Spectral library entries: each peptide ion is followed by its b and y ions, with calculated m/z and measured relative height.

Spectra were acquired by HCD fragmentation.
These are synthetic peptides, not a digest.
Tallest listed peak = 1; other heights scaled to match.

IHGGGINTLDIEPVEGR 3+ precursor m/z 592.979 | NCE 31
175.119[0.11] [y1+]
232.140[0.14] [y2+]
251.150[0.08] [b2+]
279.156[0.21] [y5++]
308.172[0.02] [b3+]
361.183[0.09] [y3+]
365.193[0.01] [b4+]
375.698[0.12] [b8++]
422.215[0.06] [b5+]
432.240[0.02] [b9++]
460.251[0.07] [y4+]
489.754[0.10] [b10++]
535.299[0.15] [b6+]
546.296[0.01] [b11++]
557.304[1.00] [y5+]
649.342[0.17] [b7+]
686.347[0.29] [y6+]
750.389[0.21] [b8+]
799.431[0.17] [y7+]
863.473[0.04] [b9+]
914.458[0.36] [y8+]
978.500[0.24] [b10+]
1027.542[0.02] [y9+]
1091.584[0.03] [b11+]

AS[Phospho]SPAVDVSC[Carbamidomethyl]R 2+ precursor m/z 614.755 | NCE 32
175.119[0.07] [y1+]
239.043[0.01] [b2+]
335.150[0.04] [y2+]
422.182[0.24] [y3+]
452.221[0.78] [y8++]
495.737[0.02] [y9++]
521.250[0.36] [y4+]
636.277[1.00] [y5+]
735.345[0.71] [y6+]
806.383[0.47] [y7+]
903.435[0.62] [y8+]
990.467[0.03] [y9+]

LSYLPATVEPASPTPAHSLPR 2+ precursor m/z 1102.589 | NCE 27
272.172[0.12] [y2+]
364.187[0.35] [b3+]
472.288[0.07] [y4+]
477.271[0.16] [b4+]
574.324[0.03] [b5+]
609.347[0.05] [y5+]
615.833[0.05] [y12++]
645.361[0.07] [b6+]
746.408[0.03] [b7+]
777.437[0.13] [y7+]
780.412[0.07] [y15++]
845.477[0.07] [b8+]
864.457[1.00] [y17++]
920.999[0.13] [y18++]
974.519[0.14] [b9+]
975.537[0.29] [y9+]
1002.531[0.05] [y19++]
1062.569[0.11] [y10+]
1133.606[0.05] [y11+]
1230.659[0.98] [y12+]
1359.702[0.54] [y13+]
1559.818[0.12] [y15+]
1630.855[0.05] [y16+]
1727.907[0.44] [y17+]

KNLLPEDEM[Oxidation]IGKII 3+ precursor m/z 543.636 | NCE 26
132.102[0.36] [y1+]
243.145[0.05] [b2+]
245.186[0.16] [y2+]
272.197[0.04] [y5++]
283.687[0.02] [b5++]
345.715[0.13] [y6++]
348.208[0.01] [b6++]
356.229[0.13] [b3+]
373.281[0.04] [y3+]
405.721[0.02] [b7++]
410.236[0.05] [y7++]
430.302[0.41] [y4+]
467.749[0.02] [y8++]
469.313[1.00] [b4+]
470.243[0.04] [b8++]
543.386[0.28] [y5+]
543.760[0.11] [b9++]
566.366[0.04] [b5+]
580.797[0.50] [y10++]
600.302[0.02] [b10++]
628.813[0.02] [b11++]
637.339[0.03] [y11++]
690.422[0.14] [y6+]
692.861[0.13] [b12++]
695.409[0.10] [b6+]
749.403[0.47] [b13++]
810.436[0.14] [b7+]
819.464[0.02] [y7+]
934.491[0.04] [y8+]
939.478[0.11] [b8+]
1086.514[0.09] [b9+]
1199.598[0.04] [b10+]
1256.619[0.04] [b11+]

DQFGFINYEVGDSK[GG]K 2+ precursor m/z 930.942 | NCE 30
147.113[0.04] [y1+]
244.093[1.00] [b2+]
389.251[0.11] [y2+]
391.161[0.19] [b3+]
448.183[0.27] [b4+]
476.283[0.36] [y3+]
591.310[0.13] [y4+]
595.251[0.29] [b5+]
648.331[0.65] [y5+]
707.354[0.02] [y11++]
708.335[0.09] [b6+]
735.865[0.02] [y12++]
747.400[0.45] [y6+]
809.399[0.10] [y13++]
822.378[0.02] [b7+]
876.442[0.39] [y7+]
985.441[0.05] [b8+]
1039.505[0.44] [y8+]
1153.548[0.87] [y9+]
1266.632[0.44] [y10+]
1413.701[0.11] [y11+]
1470.722[0.27] [y12+]
1617.791[0.08] [y13+]

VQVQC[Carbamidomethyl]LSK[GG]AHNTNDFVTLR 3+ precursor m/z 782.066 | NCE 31
175.119[0.10] [y1+]
228.134[1.00] [b2+]
288.203[0.03] [y2+]
327.203[0.14] [b3+]
389.251[0.09] [y3+]
455.261[0.04] [b4+]
488.319[0.05] [y4+]
608.807[0.05] [y10++]
635.388[0.18] [y5+]
644.326[0.03] [y11++]
765.395[0.14] [y12++]
808.911[0.29] [y13++]
864.457[0.07] [y7+]
865.453[0.18] [y14++]
945.468[0.35] [y15++]
965.505[0.10] [y8+]
1009.497[0.21] [y16++]
1059.031[0.44] [y17++]
1079.548[0.19] [y9+]
1216.607[0.16] [y10+]
1287.644[0.11] [y11+]

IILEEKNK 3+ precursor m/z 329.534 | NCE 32
147.113[0.15] [y1+]
227.175[0.26] [b2+]
261.156[0.91] [y2+]
380.714[0.18] [y6++]
389.251[0.49] [y3+]
518.293[0.58] [y4+]
647.336[1.00] [y5+]
760.420[0.49] [y6+]

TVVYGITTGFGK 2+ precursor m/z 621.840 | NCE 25
147.113[0.01] [y1+]
201.123[1.00] [b2+]
204.134[0.05] [y2+]
300.192[0.42] [b3+]
351.203[0.03] [y3+]
408.224[0.05] [y4+]
463.255[0.04] [b4+]
472.248[0.03] [y9++]
509.272[0.07] [y5+]
520.277[0.02] [b5+]
521.782[0.12] [y10++]
610.320[0.20] [y6+]
633.361[0.01] [b6+]
723.404[0.09] [y7+]
780.425[0.58] [y8+]
943.488[0.64] [y9+]
1042.557[0.59] [y10+]